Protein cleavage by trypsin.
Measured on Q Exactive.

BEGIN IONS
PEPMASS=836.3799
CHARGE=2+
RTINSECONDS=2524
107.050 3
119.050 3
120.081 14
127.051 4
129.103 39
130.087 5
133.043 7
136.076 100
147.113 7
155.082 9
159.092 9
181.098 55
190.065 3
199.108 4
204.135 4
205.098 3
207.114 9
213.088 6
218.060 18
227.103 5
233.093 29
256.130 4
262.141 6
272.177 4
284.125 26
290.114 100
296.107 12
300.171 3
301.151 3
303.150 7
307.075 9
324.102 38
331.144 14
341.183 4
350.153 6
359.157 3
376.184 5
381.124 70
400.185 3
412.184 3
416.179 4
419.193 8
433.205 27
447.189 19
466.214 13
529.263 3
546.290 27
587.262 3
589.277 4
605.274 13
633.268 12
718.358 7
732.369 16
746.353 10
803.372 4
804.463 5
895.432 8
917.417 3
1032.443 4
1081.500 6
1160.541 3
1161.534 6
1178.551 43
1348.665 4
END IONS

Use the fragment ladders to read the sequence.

Precursor (2+) at m/z 836.3799: neutral mass 1670.745 Da.

Stepping through the y ions from the C-terminus, beginning from water plus a proton (19.018):
y1 147.113: +128.095 = K
y2 262.141: +115.028 = D
y3 376.184: +114.043 = N
y4 433.205: +57.021 = G
y5 546.290: +113.085 = L/I
y6 732.369: +186.079 = W
y7 895.432: +163.063 = Y
y ion 1081.500: +186.068 = a gap, perhaps W, or A + D, or E + G
y ion 1178.551: +97.051 = P
y ion 1348.665: +170.114 = a gap, perhaps A + V, or G + L/I
The last y ion falls 323.09 short of MH+, which corresponds to a gap, perhaps C(+57.02) + Y

b series from the N-terminal end, starting value H+ (1.007):
b2 324.102: +323.095 = a gap, perhaps C(+57.02) + Y
b3 381.124: +57.022 = G

Joining the ladders at b 381.124 and y 1178.551: 113.08 = L/I

From these steps alone: <gap 323.095>GLP<gap 186.068>YWLGNDK. Leu and Ile weigh the same, so both are written L.

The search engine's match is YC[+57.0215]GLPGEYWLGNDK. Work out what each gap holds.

The gap of 323.095 is YC[+57.0215], calculated 323.094.
The gap of 186.068 is GE, calculated 186.064.
Whole peptide: calculated 1670.740 Da, measured 1670.745.

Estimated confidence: 0.99
Fragment annotation:
129.103 → y1-H2O
130.087 → y1-NH3
133.043 → C(cam) immonium
136.076 → Y immonium
147.113 → y1
155.082 → PG internal
159.092 → W immonium
190.065 → C[+57.0215]G-CO internal
218.060 → C[+57.0215]G internal
262.141 → y2
272.177 → WL-CO internal
284.125 → PGE internal
296.107 → a2
300.171 → WL internal
324.102 → b2
331.144 → C[+57.0215]GL internal
350.153 → YW internal
359.157 → y3-NH3
376.184 → y3
381.124 → b3
400.185 → LGND internal
416.179 → y4-NH3
433.205 → y4
447.189 → PGEY internal
529.263 → y5-NH3
546.290 → y5
633.268 → PGEYW internal
732.369 → y6
746.353 → PGEYWL internal
895.432 → y7
1081.500 → y9
1160.541 → y10-H2O
1161.534 → y10-NH3
1178.551 → y10
1348.665 → y12